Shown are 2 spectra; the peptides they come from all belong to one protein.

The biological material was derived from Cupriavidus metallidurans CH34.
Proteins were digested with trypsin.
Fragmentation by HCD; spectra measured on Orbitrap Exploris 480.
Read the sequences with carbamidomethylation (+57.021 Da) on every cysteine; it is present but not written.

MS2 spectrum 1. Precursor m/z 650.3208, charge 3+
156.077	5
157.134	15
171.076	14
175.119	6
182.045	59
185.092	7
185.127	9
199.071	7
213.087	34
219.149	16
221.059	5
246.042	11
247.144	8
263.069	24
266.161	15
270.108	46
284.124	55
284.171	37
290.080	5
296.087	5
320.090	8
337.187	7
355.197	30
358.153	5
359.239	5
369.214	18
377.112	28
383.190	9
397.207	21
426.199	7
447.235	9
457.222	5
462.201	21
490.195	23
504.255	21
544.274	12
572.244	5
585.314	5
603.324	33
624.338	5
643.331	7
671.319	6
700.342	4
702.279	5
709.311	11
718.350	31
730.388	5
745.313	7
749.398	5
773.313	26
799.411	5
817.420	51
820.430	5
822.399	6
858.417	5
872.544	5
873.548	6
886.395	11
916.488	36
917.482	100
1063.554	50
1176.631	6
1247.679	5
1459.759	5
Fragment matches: 284.171 is y2; 447.235 is y3; 504.255 is y4; 603.324 is y5; 718.350 is y6; 817.420 is y7; 916.488 is y8; 1063.554 is y9; 1176.631 is y10; 1247.679 is y11; 624.338 is y11²⁺; 1459.759 is y13; 730.388 is y13²⁺; 263.069 is b2; 320.090 is b3; 377.112 is b4; 490.195 is b5; 702.279 is b7; 773.313 is b8; 886.395 is b9; 266.161 is y2-H2O; 700.342 is y6-H2O; 799.411 is y7-H2O; 199.071 is b2-CH4SO; 426.199 is b5-CH4SO; 709.311 is b8-CH4SO; 822.399 is b9-CH4SO; 462.201 is a5; 745.313 is a8; 157.134 is internal-AI-CO; 185.092 is internal-PD-CO; 185.127 is internal-AI; 213.087 is internal-PD; 219.149 is internal-FV-CO; 247.144 is internal-FV; 284.124 is internal-PDA; 358.153 is internal-GYH; 383.190 is internal-GIPD; 397.207 is internal-IPDA; 457.222 is internal-VGYH; 544.274 is internal-PDAIF
Putative peptide: DM[+15.9949]GGIPDAIFVVDVGYHK
Confidence in the match: 99%

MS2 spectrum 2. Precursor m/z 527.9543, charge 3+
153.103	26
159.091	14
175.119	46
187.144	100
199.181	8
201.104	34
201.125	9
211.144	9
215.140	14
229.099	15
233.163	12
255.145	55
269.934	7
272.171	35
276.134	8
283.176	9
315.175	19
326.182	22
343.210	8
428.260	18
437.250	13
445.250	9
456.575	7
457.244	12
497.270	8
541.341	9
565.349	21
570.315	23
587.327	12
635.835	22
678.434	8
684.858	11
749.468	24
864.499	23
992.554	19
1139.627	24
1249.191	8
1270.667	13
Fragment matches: 175.119 is y1; 437.250 is y3; 565.349 is y4; 283.176 is y4²⁺; 678.434 is y5; 749.468 is y6; 864.499 is y7; 992.554 is y8; 1139.627 is y9; 570.315 is y9²⁺; 1270.667 is y10; 635.835 is y10²⁺; 456.575 is y11³⁺; 215.140 is b2; 187.144 is a2; 201.104 is internal-PM-CO; 211.144 is internal-LP; 229.099 is internal-PM; 276.134 is internal-FQ
Putative peptide: TLPMFQDALKYVR
Confidence in the match: 99%

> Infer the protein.
Small ribosomal subunit protein uS2 (rpsB, Q1LNF8).

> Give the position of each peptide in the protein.
TLPMFQDALKYVR (45-57), DMGGIPDAIFVVDVGYHK (152-169).

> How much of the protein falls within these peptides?
A total of 31 of 247 residues (13%).